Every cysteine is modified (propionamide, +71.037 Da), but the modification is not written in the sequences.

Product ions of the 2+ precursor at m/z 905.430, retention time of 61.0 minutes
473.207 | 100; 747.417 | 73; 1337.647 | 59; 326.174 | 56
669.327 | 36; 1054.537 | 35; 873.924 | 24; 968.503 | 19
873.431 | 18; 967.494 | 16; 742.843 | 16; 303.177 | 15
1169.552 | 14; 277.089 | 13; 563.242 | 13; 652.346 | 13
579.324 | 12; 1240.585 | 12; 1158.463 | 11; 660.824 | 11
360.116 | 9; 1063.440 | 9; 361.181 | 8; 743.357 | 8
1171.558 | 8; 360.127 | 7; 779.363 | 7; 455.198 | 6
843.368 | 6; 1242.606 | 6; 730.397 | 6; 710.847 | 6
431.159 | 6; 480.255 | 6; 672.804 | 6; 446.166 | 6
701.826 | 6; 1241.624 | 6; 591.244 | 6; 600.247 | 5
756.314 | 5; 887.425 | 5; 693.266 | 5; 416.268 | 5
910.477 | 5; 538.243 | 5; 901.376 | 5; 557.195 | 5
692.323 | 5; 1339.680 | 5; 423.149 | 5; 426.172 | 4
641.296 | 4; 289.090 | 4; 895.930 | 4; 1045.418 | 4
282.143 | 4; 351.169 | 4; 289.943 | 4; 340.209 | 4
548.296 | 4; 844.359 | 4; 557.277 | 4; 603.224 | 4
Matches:
1. [Formyl]-LAEMPADSGYPAYLGAR (0.70)
2. other (0.30)
Labelled peaks:
473.21 b4
747.42 y7
1337.65 y13
669.33 y13^2+
1054.54 y10
968.50 y9 13C
967.49 y9
303.18 y3
1169.55 y11
579.32 y5
1240.59 y12
660.82 y13-17^2+
1063.44 b10
455.20 b4-18
843.37 b8
730.40 y7-17
591.24 PADSGY internal
756.31 b7
416.27 y4
910.48 y8
423.15 DSGY internal
641.30 b6
1045.42 b10-18

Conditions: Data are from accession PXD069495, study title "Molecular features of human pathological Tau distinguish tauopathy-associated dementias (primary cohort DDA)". Sample species: Homo sapiens. Protease for the digest: trypsin. Mass spectrometer used: timsTOF Pro.